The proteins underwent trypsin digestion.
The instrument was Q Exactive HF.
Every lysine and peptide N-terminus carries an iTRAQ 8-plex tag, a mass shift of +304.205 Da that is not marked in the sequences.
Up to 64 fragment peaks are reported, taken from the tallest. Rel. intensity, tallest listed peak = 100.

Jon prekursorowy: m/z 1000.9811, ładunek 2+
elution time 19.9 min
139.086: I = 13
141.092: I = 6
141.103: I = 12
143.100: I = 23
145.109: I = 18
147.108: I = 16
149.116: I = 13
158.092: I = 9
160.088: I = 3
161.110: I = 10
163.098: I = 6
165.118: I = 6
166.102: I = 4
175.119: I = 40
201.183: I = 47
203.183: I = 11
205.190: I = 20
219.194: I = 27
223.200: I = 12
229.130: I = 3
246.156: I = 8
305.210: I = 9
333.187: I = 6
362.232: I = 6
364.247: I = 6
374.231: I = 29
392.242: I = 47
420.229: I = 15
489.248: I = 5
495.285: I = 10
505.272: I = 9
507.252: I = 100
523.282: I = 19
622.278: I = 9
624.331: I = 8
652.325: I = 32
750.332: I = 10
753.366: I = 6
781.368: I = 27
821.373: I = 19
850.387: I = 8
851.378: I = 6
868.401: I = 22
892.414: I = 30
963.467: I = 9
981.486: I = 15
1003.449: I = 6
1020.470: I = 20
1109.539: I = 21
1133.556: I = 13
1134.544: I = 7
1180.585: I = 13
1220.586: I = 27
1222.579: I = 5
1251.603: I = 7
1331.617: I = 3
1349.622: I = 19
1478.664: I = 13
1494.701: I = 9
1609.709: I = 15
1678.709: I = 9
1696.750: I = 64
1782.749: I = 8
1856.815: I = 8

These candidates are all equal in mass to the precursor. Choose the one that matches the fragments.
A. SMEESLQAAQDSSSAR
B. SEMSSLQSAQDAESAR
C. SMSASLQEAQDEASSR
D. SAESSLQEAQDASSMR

A, which is SMEESLQAAQDSSSAR.

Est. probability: 99%
Peak labels: 158.09 (y1-NH3), 175.12 (y1), 229.13 (y2-NH3), 246.16 (y2), 305.21 (whole tag), 333.19 (y3), 364.25 (a1), 392.24 (b1), 489.25 (y5-H2O), 495.29 (a2), 505.27 (b2-H2O), 507.25 (y5), 523.28 (b2), 622.28 (y6), 624.33 (a3), 652.33 (b3), 750.33 (y7), 781.37 (b4), 821.37 (y8), 850.39 (b5-H2O), 868.40 (b5), 892.41 (y9), 963.47 (b6-H2O), 981.49 (b6), 1003.45 (y10-NH3), 1020.47 (y10), 1109.54 (b7), 1133.56 (y11), 1180.59 (b8), 1220.59 (y12), 1251.60 (b9), 1331.62 (y13-H2O), 1349.62 (y13), 1478.66 (y14), 1494.70 (b11), 1609.71 (y15)